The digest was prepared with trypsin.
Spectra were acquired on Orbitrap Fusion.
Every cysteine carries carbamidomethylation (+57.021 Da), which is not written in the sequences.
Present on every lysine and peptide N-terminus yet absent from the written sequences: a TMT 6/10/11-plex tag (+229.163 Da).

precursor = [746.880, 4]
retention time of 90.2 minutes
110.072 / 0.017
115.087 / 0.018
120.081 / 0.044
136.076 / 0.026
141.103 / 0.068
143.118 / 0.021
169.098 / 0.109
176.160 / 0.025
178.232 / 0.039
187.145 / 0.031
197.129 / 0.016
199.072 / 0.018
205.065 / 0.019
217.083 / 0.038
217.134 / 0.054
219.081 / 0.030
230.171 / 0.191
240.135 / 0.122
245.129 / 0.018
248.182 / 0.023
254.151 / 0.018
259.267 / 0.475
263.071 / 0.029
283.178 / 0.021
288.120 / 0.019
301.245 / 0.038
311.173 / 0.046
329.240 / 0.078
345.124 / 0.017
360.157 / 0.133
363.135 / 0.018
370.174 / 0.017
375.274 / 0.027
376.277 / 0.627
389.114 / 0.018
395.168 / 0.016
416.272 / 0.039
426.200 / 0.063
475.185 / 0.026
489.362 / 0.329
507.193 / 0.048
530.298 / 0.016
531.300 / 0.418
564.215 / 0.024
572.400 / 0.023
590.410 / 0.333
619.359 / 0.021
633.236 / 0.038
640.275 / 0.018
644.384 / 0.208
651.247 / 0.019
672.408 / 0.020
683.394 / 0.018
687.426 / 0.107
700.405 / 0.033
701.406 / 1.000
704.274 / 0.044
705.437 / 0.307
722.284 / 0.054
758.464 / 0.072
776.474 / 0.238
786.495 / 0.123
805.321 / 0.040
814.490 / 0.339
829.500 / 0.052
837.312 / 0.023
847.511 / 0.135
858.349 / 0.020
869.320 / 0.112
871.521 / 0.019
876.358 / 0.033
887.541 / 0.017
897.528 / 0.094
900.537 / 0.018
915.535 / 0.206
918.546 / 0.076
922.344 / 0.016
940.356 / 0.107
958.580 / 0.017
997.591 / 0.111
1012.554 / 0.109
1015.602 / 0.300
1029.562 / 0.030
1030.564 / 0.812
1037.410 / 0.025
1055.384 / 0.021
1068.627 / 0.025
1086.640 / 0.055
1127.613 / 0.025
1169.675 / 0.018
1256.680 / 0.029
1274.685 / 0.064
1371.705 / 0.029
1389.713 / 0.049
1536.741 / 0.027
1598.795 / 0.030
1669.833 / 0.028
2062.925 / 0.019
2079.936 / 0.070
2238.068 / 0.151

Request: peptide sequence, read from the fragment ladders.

Given a precursor m/z of 746.880 and a charge of 4+, the neutral mass equals 2983.491 Da.

The y ladder begins at 19.018 (water plus a proton) and is read from the C-terminus:
y1 376.277: +357.259 = K(+229.16)
y2 489.362: +113.085 = L/I
y3 590.410: +101.048 = T
y4 705.437: +115.027 = D
y5 776.474: +71.037 = A
y6 847.511: +71.037 = A
y7 918.546: +71.035 = A
y8 1015.602: +97.056 = P
y9 1086.640: +71.038 = A
Step from the final y ion to the whole peptide (MH+): 1897.86 = a gap (residues unknown)

b ions read from the N-terminal end; the starting point is a proton (1.007):
b1 329.240: +328.233 = V with the terminal +229.16
b2 416.272: +87.032 = S
b3 531.300: +115.028 = D
b4 644.384: +113.084 = L/I
b5 701.406: +57.022 = G
b6 814.490: +113.084 = L/I
b7 915.535: +101.045 = T
b8 1030.564: +115.029 = D
b9 1127.613: +97.049 = P
b10 1274.685: +147.072 = F
b11 1389.713: +115.028 = D
b12 1536.741: +147.028 = M(+15.99)

Given the precursor mass, the b ion at 1536.741 and the y ion at 1086.640 break bonds that are 362.12 apart: a gap (residues unknown)

Combined: VSDLGLTDPFDM[Oxidation]{362.12}APAAADTLK. These steps give only the mass of each gap. Each L may be isoleucine.

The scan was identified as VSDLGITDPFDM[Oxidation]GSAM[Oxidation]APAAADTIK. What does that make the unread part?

- GSAM[Oxidation]: calculated 362.126, observed 362.12
Total: 2983.492 Da calculated, 2983.491 Da from the precursor.

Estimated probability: 99%
Fragment assignments: b5 701.406, b8 1030.564, y1 376.277, b3 531.300, b6 814.490, y3 590.410, y2 489.362, y4 705.437, y8 1015.602, y5 776.474, b4 644.384, b7 915.535, intact tag 230.171, y6 847.511, int(DPF) 360.157, a6 786.495, int(APA) 240.135, y8-H2O 997.591, b8-H2O 1012.554, int(AP) 169.098, y4-H2O 687.426, b7-H2O 897.528, b1 329.240, y7 918.546, y5-H2O 758.464, int(AP-CO) 141.103, b10 1274.685, int(PAAAD) 426.200, y9 1086.640, int(PF-CO) 217.134, y6-H2O 829.500, b11 1389.713, int(PFDM[Oxidation]) 507.193, int(APAA) 311.173, imm F 120.081, b2 416.272, int(TD) 217.083, a1 301.245, int(AM[Oxidation]) 219.081, b10-H2O 1256.680, b11-H2O 1371.705, int(DM[Oxidation]) 263.071, b12 1536.741, int(DPFD) 475.185, y9-H2O 1068.627, b9 1127.613, int(PFDM[Oxidation]G) 564.215, y3-H2O 572.400, int(ADT) 288.120, int(PFDM[Oxidation]GS) 651.247, int(M[Oxidation]G) 205.065, y7-H2O 900.537, int(TD-H2O) 199.072, b5-H2O 683.394, int(PF) 245.129, int(M[Oxidation]GSA) 363.135, y10-CH4SO 1169.675, a7 887.541